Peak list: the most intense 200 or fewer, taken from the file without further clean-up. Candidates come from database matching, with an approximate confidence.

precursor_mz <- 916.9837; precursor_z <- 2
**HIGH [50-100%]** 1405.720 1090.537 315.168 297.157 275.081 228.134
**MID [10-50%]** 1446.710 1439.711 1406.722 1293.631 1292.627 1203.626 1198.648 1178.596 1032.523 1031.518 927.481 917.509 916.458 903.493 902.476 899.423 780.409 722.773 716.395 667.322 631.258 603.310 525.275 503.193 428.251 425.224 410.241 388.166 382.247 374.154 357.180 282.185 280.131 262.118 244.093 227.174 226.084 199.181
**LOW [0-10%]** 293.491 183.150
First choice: LNSIINFEWINNDLK
Confidence in the match: 0.99
Close rivals: none
Theoretical neutral mass: 1831.9468 Da; Cleavages seen: 9 of 14; Measured neutral mass: 1831.953 Da; Order taken from the database: L1-N2, N11-K15
Peak labels:
* 603.310 = y5
* 716.395 = y6
* 902.476 = y7
* 1031.518 = y8
* 1178.596 = y9
* 1292.627 = y10
* 1405.720 = y11
* 228.134 = b2
* 315.168 = b3
* 428.251 = b4
* 297.157 = b3-H2O
* 410.241 = b4-H2O
* 199.181 = internal II-CO
* 227.174 = internal II
* 262.118 = internal NF
* 1032.523 = y8 isotope
* 1293.631 = y10 isotope
* 1406.722 = y11 isotope
Likely interfering peptide: NC[Carbamidomethyl]IDQIYFLNQMFK, charge 2, m/z 917.44; its peaks: b2 275.081, b3 388.166, y3 425.224, b4 503.193, y5 667.322, y6 780.409, y7 927.481, y8 1090.537, y9 1203.626, y11 1446.710

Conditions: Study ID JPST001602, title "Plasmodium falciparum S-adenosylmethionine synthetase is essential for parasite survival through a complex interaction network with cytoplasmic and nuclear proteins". Conditions of this sample: organism: Plasmodium falciparum; strain: NF54; extract: streptavidin pull-down of biotinylated proteins; method: nanoLC-MS/MS Orbitrap Exploris 480 DDA positive mode. The protein sample was treated with trypsin for digestion. Fragmentation method: HCD.